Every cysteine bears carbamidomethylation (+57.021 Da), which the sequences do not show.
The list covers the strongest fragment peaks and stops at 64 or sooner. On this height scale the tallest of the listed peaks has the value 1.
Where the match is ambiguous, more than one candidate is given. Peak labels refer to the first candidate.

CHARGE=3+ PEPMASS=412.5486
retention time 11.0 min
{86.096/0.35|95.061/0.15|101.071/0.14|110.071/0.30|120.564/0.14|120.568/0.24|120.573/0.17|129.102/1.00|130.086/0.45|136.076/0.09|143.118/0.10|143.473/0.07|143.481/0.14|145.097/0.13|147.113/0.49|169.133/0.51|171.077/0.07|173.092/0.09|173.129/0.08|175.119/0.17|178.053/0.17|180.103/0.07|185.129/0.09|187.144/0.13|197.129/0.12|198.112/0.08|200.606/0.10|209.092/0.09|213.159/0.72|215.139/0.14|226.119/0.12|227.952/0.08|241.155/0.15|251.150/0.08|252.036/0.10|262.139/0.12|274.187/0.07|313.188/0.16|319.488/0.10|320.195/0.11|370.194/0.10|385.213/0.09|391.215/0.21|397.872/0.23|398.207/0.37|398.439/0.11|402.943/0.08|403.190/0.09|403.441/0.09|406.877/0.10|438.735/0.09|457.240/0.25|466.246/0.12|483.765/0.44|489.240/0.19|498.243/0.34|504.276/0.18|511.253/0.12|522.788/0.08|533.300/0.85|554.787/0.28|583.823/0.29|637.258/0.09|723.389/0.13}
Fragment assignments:
y1 +K	147.113
y2 +D	262.139
y4 +NK	504.276
y8 2+	498.243
y9 2+ +L	554.787
b2 +(+26.02)-TL	241.155
b3 +E	370.194
y1-H2O	129.102
y1-NH3	130.086
y8-CH4SO 2+	466.246
y8-H2O 2+	489.240
y9-CH4SO 2+	522.788
a2	213.159
precursor-CH4SO 3+	391.215
precursor-NH3 3+	406.877
imm(L/I)	86.096
Proposed peptide: (+26.02)-TLESM(+15.99)KNKDK 85%
Modifications: an acetaldehyde adduct on the N-terminus and oxidation on M5
Calculated mass: 1234.6227 Da
Error: +1.0 ppm
Source protein: Mitotic chromosome and X-chromosome-associated protein mix-1 (mix-1, Q09591)
Taxon: Caenorhabditis elegans
Precursor neutral mass: 1234.624 Da
Order not shown by the fragments: S4-K6, N7-K8

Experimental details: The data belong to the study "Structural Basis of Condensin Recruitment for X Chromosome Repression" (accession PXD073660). The sample derives from Caenorhabditis elegans. Recombinant proteins cross-linked with 0.5 mM BS3, cross-linked bands excised from SDS-PAGE, in-gel trypsin digest; Vanquish Neo with 50 cm µPAC Neo column, 60 min gradient; Orbitrap Ascend DDA, stepped HCD. Sample details: treatment: BS3 cross-linking; dose: 0.5 mM BS3; extract: in-gel trypsin digest of cross-linked bands. enzyme=trypsin. Data were collected on Orbitrap Ascend.